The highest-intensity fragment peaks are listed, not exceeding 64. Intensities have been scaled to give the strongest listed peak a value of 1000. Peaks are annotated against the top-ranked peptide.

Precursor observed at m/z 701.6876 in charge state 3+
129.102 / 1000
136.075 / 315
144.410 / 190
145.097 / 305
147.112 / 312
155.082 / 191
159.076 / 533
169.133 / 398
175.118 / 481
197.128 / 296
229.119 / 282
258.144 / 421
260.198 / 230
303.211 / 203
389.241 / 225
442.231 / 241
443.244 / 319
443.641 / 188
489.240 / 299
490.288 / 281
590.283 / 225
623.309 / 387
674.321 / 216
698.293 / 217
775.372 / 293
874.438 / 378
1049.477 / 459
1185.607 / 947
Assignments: {"b2": 159.076, "y1": 175.118, "b3": 258.144, "y8": 874.438, "y4": 489.240, "y7": 775.372, "y6": 674.321}
Possible identities:
1. SAVAAM[+15.9949]EGGKPTIVTNAEGQR | 0.90
Modifications: oxidation on M6 | Explained intensity: 27% | Backbone bonds with an ion: 7 of 20 | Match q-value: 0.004

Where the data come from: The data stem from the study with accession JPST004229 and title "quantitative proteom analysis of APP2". The sample analysed here came from Arabidopsis thaliana. The peptides come from proteins digested with trypsin. The measurements used Orbitrap Exploris 480 as the mass spectrometer and HCD for fragmentation.